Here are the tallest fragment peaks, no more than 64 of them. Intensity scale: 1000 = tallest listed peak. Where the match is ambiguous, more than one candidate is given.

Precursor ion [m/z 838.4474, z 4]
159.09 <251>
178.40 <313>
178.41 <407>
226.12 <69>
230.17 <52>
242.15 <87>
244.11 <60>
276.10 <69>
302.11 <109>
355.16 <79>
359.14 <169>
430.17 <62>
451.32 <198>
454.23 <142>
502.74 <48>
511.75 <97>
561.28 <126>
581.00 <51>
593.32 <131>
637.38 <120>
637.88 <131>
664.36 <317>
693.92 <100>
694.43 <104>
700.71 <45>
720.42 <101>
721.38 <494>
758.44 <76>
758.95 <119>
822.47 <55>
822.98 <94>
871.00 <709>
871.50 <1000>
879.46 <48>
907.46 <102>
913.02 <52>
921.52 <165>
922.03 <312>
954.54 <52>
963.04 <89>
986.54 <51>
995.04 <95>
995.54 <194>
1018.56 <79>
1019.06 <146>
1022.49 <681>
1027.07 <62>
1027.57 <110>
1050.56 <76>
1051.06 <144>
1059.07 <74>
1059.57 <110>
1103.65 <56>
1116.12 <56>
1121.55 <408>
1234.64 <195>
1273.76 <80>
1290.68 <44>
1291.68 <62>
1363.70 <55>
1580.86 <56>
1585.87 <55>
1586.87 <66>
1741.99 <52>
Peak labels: 159.09: immonium W; 226.12: int(PQ); 242.15: int(IQ); 244.11: int(GW); 276.10: int(QM(ox)); 302.11: int(WD); 355.16: int(PQE); 359.14: int(GWD); 430.17: int(AGWD); 451.32: y1; 581.00: y13+++; 593.32: b4; 637.38: y9++; 637.88: y9++ M+1; 664.36: b5; 693.92: y10++; 694.43: y10++ M+1; 720.42: y4; 721.38: b6; 758.44: y11++; 758.95: y11++ M+1; 822.47: y12++; 822.98: y12++ M+1; 871.00: y13++; 871.50: y13++ M+1; 879.46: a7; 907.46: b7; 913.02: y14-NH3++; 921.52: y14++; 922.03: y14++ M+1; 963.04: y15-CH4SO++; 986.54: y15-NH3++; 995.04: y15++; 995.54: y15++ M+1; 1022.49: b8; 1027.07: y16-CH4SO++; 1027.57: y16-CH4SO++ M+1; 1050.56: y16-NH3++; 1051.06: y16-NH3++ M+1; 1059.07: y16++; 1059.57: y16++ M+1; 1103.65: y7; 1121.55: b9; 1234.64: b10; 1273.76: y9
Shortlist:
  (tmtpro)-GSGSAGWDVIQM(ox)TPQEIAVNLRPGDK(tmtpro), probability 0.99
PTMs: a TMTpro tag on the N-terminus, oxidation on M12 and a TMTpro tag on K26
Elemental formula: C133[13C]14H238N36[15N]4O46S
Theoretical neutral mass: 3349.7586 Da
Precursor error: +0.6 ppm
From protein: Integrin beta-5 (ITGB5, P18084)
Protein positions: 98-123
Taxon: Homo sapiens

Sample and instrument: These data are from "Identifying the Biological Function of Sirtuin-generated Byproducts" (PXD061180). The sample was sourced from Homo sapiens. The sample: strain: HCT116; material: cell lysate; extract: soluble fraction after 48-58 °C heat gradient; multiplexed treatments: water control, O-acetyl-ADP-ribose, ADP-ribose, nicotinamide, NAD, AMP (1 mM each). Enzyme used for proteolysis: trypsin. Spectra from Orbitrap Fusion Lumos, fragmentation method HCD.